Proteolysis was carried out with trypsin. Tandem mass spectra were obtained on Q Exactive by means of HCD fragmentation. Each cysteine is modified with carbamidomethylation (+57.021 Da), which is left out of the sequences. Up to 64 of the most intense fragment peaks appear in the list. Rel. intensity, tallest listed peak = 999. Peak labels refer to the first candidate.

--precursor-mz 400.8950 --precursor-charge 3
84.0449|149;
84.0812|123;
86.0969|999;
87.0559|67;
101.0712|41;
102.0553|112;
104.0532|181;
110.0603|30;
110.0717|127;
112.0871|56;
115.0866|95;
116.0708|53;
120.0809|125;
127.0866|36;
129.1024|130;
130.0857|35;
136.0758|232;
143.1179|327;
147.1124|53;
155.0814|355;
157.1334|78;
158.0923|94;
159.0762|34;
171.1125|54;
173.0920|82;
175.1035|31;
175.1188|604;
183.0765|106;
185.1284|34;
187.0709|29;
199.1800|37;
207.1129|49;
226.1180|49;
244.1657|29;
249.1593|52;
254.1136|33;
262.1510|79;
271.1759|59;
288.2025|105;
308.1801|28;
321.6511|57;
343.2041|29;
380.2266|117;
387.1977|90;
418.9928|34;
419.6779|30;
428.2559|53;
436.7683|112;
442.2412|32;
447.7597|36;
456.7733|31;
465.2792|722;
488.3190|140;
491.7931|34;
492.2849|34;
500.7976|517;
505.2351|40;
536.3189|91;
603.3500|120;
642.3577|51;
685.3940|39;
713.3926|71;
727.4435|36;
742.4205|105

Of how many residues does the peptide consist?
Number of residues: 11.

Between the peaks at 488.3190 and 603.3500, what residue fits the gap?
Subtraction gives 115.0310, which matches the residue mass of aspartate (D) (115.0269).

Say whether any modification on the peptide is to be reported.
None.

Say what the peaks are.
86.10 L/I immonium, 465.28 y8++, 175.12 y1, 500.80 y9++, 143.12 GI-CO internal, 84.04 E-H2O immonium, 488.32 y4, 603.35 y5, 380.23 y6++, 102.06 a1, 436.77 y7++, 183.08 b2-H2O, 288.20 y2, 742.42 y6-NH3, 158.09 y1-NH3, 536.32 y10++, 173.09 a2, 271.18 y2-NH3, 112.09 R-NH3 immonium, 171.11 GI internal, 428.26 y7-NH3++, 492.28 y9-NH3++, 491.79 y9-H2O++, 254.11 b3-H2O, 442.24 GIRD internal

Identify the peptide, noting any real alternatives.
EAAGIRDSLIR - 99%

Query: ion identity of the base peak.
m/z 86.0969 corresponds to L/I immonium, i.e. the immonium ion of leucine or isoleucine.

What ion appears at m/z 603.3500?
You are looking at y5 at m/z 603.3500, which corresponds to the last 5 residues (DSLIR), charge 1+.